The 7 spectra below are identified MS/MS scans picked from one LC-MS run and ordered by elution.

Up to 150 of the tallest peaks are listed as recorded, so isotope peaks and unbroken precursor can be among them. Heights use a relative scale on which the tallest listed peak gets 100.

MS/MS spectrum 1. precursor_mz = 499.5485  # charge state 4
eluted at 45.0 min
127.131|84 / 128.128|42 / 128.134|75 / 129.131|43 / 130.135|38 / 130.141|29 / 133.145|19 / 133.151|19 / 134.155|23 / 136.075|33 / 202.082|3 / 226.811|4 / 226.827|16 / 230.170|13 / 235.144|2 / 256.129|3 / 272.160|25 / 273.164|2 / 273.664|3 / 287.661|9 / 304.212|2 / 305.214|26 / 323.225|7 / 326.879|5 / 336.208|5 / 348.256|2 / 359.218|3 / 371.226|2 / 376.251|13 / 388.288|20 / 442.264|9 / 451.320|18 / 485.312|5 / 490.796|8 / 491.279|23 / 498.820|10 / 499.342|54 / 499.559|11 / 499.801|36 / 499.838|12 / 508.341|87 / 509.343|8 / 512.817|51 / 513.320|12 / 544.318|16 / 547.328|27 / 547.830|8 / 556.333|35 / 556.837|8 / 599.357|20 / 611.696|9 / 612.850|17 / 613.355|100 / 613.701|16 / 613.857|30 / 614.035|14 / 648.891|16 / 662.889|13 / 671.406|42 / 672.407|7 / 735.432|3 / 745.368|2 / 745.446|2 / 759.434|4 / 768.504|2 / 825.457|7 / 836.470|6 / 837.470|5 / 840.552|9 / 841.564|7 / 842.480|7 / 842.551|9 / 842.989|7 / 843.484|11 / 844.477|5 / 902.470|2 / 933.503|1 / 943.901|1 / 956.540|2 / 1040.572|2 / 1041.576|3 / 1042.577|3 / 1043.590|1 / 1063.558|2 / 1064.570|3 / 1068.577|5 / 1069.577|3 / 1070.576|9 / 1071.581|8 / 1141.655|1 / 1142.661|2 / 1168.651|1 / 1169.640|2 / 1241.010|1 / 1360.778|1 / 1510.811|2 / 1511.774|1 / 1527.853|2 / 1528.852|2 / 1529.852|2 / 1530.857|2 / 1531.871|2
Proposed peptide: [TMTpro]-ADTK[TMTpro]SNVYGK[TMTpro] [secure]
Precursor error: +1.5 ppm | Explained intensity: 64%
Annotation:
ion	m/z
b6^2+	613.355
y2	508.341
reporter ion	127.131
reporter ion	128.134
b4^2+	512.817
reporter ion	129.131
reporter ion	128.128
y3	671.406
reporter ion	130.135
b5^2+	556.333
Y immonium	136.075
b6^2+ isotope	613.857
reporter ion	130.141
b5-18^2+	547.328
whole tag	305.214
b2	491.279
reporter ion	134.155
reporter ion	133.145
reporter ion	133.151
y1	451.320
b7^2+	662.889
b1	376.251
b4^2+ isotope	513.320
y2 isotope	509.343
b5-18^2+ isotope	547.830
b5^2+ isotope	556.837
y3 isotope	672.407
y3^2+	336.208
internal SN	202.082
internal TK[TMTpro]SN	735.432
a1	348.256

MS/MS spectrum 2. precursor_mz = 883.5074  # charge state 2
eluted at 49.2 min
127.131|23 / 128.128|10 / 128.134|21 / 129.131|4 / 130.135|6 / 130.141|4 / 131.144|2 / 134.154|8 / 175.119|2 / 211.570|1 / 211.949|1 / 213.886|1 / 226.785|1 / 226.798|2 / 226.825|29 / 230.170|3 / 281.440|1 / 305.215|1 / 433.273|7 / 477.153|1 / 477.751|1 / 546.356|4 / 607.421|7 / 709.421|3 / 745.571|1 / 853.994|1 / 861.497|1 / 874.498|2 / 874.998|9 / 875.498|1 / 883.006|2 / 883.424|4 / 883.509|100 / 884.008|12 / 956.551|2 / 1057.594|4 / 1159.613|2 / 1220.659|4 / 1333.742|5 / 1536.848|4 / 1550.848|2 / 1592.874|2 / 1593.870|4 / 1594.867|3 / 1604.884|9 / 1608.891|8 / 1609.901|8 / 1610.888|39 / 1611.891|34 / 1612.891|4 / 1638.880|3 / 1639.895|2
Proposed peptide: [TMTpro]-QLYTGYEK[TMTpro]R [secure]
Precursor error: -1.0 ppm | Explained intensity: 58%
Annotation:
ion	m/z
precursor^2+	883.509
reporter ion	127.131
reporter ion	128.134
precursor^2+ isotope	884.008
reporter ion	128.128
precursor-17^2+	874.998
reporter ion	134.154
b1	433.273
y2	607.421
reporter ion	130.135
y8	1333.742
reporter ion	129.131
y7	1220.659
reporter ion	130.141
b2	546.356
y6	1057.594
b3	709.421
precursor-18^2+	874.498
y1	175.119
y5	956.551
reporter ion	131.144
precursor-17^2+ isotope	875.498
whole tag	305.215

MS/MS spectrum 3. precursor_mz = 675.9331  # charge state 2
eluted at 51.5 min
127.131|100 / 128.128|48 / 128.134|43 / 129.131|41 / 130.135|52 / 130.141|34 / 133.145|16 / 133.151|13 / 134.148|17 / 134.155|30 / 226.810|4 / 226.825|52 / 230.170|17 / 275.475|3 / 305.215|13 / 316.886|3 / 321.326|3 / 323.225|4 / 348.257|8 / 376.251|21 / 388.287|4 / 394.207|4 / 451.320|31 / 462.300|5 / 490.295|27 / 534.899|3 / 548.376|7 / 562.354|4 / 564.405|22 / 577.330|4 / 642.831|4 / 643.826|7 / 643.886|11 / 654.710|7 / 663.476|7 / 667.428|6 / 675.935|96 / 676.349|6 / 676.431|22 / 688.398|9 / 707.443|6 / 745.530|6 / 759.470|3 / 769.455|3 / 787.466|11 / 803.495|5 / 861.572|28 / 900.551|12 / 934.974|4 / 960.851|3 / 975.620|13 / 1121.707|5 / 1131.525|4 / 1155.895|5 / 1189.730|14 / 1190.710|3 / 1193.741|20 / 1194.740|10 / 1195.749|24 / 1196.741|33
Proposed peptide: [TMTpro]-ANPTVIK[TMTpro] [secure]
Precursor error: -0.8 ppm | Explained intensity: 72%
Annotation:
ion	m/z
reporter ion	127.131
precursor^2+	675.935
reporter ion	130.135
reporter ion	128.128
reporter ion	128.134
reporter ion	129.131
reporter ion	130.141
y1	451.320
reporter ion	134.155
y5	861.572
b2	490.295
y2	564.405
precursor^2+ isotope	676.431
b1	376.251
reporter ion	134.148
reporter ion	133.145
reporter ion	133.151
whole tag	305.215
y6	975.620
b6	900.551
b5	787.466
b4	688.398
a1	348.257
y3	663.476
precursor-17^2+	667.428
a2	462.300
a5	759.470
b5-18	769.455

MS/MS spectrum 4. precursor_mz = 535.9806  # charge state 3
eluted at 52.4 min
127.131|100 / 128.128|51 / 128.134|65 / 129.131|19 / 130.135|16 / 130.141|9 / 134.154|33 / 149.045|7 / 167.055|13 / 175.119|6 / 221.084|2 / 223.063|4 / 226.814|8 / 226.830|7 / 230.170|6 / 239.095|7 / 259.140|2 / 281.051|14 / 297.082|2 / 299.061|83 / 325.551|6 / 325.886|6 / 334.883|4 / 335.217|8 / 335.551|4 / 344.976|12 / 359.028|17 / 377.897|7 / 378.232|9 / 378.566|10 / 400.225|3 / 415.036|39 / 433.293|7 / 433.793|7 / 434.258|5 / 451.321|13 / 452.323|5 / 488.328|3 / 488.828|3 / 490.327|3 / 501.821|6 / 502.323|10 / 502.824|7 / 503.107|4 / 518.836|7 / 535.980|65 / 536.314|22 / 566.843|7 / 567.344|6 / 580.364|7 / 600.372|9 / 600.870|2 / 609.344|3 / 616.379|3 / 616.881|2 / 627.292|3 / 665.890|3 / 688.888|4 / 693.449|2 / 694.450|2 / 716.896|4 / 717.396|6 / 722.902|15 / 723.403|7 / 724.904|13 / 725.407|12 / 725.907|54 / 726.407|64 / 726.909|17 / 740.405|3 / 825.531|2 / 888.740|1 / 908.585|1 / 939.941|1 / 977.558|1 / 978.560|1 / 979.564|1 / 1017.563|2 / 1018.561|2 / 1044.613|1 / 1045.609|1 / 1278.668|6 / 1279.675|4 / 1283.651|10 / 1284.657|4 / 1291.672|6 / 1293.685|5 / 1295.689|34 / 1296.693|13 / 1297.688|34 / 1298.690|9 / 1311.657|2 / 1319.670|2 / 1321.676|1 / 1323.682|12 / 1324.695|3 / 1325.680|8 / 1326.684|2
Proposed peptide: [TMTpro]-ELK[TMTpro]GYMTR [probable]
Precursor error: -0.4 ppm | Explained intensity: 36%
Annotation:
ion	m/z
reporter ion	127.131
precursor^3+	535.980
reporter ion	128.134
reporter ion	128.128
reporter ion	134.154
precursor^3+ isotope	536.314
reporter ion	129.131
reporter ion	130.135
reporter ion	130.141
b5^2+	600.372
b4^2+	518.836
y1	175.119
b1	434.258
b6^2+	665.890
y5	627.292
b3^2+	490.327
b5^2+ isotope	600.870
y2-17	259.140

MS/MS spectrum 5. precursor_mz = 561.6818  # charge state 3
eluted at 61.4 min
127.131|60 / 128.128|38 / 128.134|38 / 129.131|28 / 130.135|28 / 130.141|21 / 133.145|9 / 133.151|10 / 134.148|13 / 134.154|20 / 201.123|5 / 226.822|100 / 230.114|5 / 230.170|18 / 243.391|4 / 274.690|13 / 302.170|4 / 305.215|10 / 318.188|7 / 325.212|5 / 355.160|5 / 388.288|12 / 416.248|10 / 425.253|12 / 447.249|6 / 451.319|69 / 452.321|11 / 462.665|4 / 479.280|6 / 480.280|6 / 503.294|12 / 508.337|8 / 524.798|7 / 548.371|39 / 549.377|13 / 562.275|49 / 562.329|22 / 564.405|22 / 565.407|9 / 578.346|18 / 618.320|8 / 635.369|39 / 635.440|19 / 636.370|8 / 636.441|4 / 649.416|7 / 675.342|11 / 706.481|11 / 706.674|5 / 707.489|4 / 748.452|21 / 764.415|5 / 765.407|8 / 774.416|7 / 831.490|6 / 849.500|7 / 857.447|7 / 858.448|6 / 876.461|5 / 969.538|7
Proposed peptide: [TMTpro]-SSVGLTQAALK[TMTpro] [secure]
Precursor error: +0.7 ppm | Explained intensity: 54%
Annotation:
ion	m/z
y1	451.319
reporter ion	127.131
b4	635.369
reporter ion	128.134
reporter ion	128.128
reporter ion	130.135
reporter ion	129.131
y2	564.405
reporter ion	130.141
b5	748.452
reporter ion	134.154
y3	635.440
b3	578.346
reporter ion	134.148
y4	706.481
y1 isotope	452.321
whole tag	305.215
reporter ion	133.151
y2 isotope	565.407
reporter ion	133.145
b4 isotope	636.370
b6	849.500
b6-18	831.490
b2	479.280
y4 isotope	707.489
y3 isotope	636.441

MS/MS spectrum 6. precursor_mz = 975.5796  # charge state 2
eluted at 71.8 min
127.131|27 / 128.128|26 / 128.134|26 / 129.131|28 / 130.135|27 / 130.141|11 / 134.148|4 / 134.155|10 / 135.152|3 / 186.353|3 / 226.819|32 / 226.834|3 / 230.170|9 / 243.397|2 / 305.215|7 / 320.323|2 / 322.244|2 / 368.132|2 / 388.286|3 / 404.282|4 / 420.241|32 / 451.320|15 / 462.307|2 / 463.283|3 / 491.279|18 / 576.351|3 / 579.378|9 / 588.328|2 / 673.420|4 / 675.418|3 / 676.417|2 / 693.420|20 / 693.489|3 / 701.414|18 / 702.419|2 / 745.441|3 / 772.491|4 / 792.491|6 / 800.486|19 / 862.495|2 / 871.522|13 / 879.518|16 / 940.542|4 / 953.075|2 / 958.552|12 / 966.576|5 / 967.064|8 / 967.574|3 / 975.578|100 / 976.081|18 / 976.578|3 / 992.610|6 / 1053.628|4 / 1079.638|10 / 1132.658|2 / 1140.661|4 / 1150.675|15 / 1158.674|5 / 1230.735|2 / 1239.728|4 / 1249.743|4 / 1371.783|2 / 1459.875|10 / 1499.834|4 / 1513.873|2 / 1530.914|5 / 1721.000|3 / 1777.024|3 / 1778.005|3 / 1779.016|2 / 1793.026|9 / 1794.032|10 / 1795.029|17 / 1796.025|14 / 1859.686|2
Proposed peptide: [TMTpro]-DAPLVASLSVNQK[TMTpro] [secure]
Precursor error: +0.2 ppm | Explained intensity: 80%
Annotation:
ion	m/z
precursor^2+	975.578
b1	420.241
reporter ion	129.131
reporter ion	127.131
reporter ion	130.135
reporter ion	128.128
reporter ion	128.134
y3	693.420
b5	800.486
b2	491.279
b4	701.414
precursor^2+ isotope	976.081
y5	879.518
y1	451.320
y8	1150.675
b6	871.522
b7	958.552
reporter ion	130.141
y7	1079.638
y11	1459.875
reporter ion	134.155
y2	579.378
precursor-17^2+	967.064
whole tag	305.215
y4	792.491
y6	992.610
y12	1530.914
precursor-18^2+	966.576
b9	1158.674
b8-18	1053.628
y9	1249.743
b10-18	1239.728
b7-18	940.542
a4	673.420
reporter ion	134.148
b12	1499.834
b9-18	1140.661
a5	772.491
precursor^2+ 2nd isotope	976.578
reporter ion	135.152
precursor-17^2+ isotope	967.574
a2	463.283
b4 isotope	702.419
y8-18	1132.658
b3	588.328
y5-17	862.495
b11	1371.783

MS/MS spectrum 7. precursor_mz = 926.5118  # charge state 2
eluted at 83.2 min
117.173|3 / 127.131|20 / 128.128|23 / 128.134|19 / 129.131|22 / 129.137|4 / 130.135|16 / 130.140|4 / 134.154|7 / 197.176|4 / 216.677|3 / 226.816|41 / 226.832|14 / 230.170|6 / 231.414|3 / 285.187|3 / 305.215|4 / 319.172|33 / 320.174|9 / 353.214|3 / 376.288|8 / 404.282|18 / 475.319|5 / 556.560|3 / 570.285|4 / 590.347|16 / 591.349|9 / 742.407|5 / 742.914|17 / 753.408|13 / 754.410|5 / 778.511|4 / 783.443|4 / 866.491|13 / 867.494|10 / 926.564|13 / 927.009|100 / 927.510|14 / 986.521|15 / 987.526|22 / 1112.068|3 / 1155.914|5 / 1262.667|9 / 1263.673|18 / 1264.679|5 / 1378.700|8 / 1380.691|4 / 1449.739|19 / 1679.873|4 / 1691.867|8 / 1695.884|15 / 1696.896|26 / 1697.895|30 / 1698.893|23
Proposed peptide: [TMTpro]-VADYIPALATVDGSR [probable]
Precursor error: +1.5 ppm | Explained intensity: 40%
Annotation:
ion	m/z
y3	319.172
reporter ion	128.128
reporter ion	129.131
reporter ion	127.131
reporter ion	128.134
b1	404.282
reporter ion	130.135
b3	590.347
y10	986.521
b5	866.491
b4	753.408
b5 isotope	867.494
y3 isotope	320.174
y12	1262.667
b3 isotope	591.349
a1	376.288
reporter ion	134.154
b4 isotope	754.410
b2	475.319
whole tag	305.215
reporter ion	130.140
reporter ion	129.137

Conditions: Digestion: trypsin. The instrument used was Orbitrap Fusion Lumos.